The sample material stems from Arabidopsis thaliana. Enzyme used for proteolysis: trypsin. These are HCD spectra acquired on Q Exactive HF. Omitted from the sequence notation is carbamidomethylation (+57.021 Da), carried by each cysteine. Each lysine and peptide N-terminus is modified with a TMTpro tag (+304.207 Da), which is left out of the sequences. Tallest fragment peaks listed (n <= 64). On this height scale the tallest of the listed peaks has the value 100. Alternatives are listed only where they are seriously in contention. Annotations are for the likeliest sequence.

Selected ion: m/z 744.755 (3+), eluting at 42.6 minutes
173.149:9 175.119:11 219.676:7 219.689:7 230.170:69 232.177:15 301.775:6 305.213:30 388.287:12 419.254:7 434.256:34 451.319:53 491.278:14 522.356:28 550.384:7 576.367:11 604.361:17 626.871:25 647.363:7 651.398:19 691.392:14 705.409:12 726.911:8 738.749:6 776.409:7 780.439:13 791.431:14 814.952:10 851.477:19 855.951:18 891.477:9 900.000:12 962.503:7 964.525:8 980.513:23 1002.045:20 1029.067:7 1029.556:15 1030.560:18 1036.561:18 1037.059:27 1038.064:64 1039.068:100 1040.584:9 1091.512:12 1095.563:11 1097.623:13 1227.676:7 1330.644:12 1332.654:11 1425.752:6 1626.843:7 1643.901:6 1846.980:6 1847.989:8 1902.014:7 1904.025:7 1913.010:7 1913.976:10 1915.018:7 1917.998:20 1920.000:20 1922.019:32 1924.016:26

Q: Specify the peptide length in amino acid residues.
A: Length: 12 residues.

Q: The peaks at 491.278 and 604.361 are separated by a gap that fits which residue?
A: A residue mass of 113.084, that of leucine or isoleucine (L/I), matches the observed gap of 113.083.

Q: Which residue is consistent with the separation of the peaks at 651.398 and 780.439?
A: The two peaks differ by 129.041; this matches glutamate (E), residue mass 129.043.

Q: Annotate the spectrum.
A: y(1)+ 451.319; y(2)+ 522.356; y(3)+ 651.398; y(4)+ 780.439; y(5)+ 851.477; y(6)+ 980.513; y(9)++ 814.952; y(11)++ 900.000; b(1)+ 434.256; b(2)+ 491.278; b(3)+ 604.361; b(4)+ 705.409; b(6)++ 626.871; b(7)++ 691.392; b(8)++ 726.911; b(9)++ 791.431; b(10)++ 855.951; b(11)++ 891.477; y(6)-H2O+ 962.503; a(3)+ 576.367; precursor-H2O+++ 738.749; cleaved tag 305.213

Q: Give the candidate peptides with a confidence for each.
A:
  EGITKDEAEEAK (99%)